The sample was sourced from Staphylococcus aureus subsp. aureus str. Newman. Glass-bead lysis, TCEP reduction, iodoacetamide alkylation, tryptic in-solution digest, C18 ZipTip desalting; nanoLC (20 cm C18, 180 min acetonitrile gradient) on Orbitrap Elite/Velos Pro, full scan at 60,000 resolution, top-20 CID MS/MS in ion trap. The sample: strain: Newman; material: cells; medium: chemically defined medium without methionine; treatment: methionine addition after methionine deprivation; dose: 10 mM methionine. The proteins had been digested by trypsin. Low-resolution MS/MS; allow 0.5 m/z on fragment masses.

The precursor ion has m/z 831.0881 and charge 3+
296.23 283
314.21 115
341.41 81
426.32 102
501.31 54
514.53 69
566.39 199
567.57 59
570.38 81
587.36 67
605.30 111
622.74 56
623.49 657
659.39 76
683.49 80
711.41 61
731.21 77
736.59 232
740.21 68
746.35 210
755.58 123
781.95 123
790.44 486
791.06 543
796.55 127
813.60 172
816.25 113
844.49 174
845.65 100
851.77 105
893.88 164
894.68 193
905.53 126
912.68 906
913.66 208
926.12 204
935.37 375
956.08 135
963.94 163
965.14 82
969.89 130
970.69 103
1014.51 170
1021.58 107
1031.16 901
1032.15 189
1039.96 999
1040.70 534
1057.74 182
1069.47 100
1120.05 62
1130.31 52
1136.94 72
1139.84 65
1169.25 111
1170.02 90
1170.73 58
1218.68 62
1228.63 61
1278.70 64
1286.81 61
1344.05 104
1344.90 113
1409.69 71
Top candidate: ITVVPSDSIPADQEGMDIGPNTVK[Label:13C(6)15N(2)], good, 90%
PTMs: a heavy SILAC label on K24 | Elemental formula: C100[13C]6H175N25[15N]2O39S | Monoisotopic mass: 2490.2403 Da | Intensity explained: 57% | Bond coverage: 9 of 23 | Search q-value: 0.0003 | Protein match: Phosphoglycerate kinase (pgk, A6QF82) | Location: 280-303 | Observed mass: 2490.242 Da | Order taken from the database: I1-V3, V4-I9, P10-G15, P20-N21, T22-V23
Labelled peaks: b(3)-H2O+ 296.23 | b(3)+ 314.21 | y(8)++ 426.32 | y(5)+ 566.39 | y(5)+ isotope 567.57 | y(6)+ 623.49 | y(7)+ 736.59 | b(15)++ 755.58 | y(15)++ 790.44 | y(8)+ 851.77 | b(9)-H2O+ 894.68 | b(9)+ 912.68 | b(9)+ isotope 913.66 | b(18)-H2O++ 926.12 | b(18)++ 935.37 | b(19)++ 963.94 | y(10)-H2O+ 1021.58 | y(20)-H2O++ 1031.16 | y(20)++ or y(10)+ 1039.96 | b(21)++ 1069.47 | y(22)-H2O++ 1130.31 | b(23)++ 1169.25 | y(12)-H2O+ 1278.70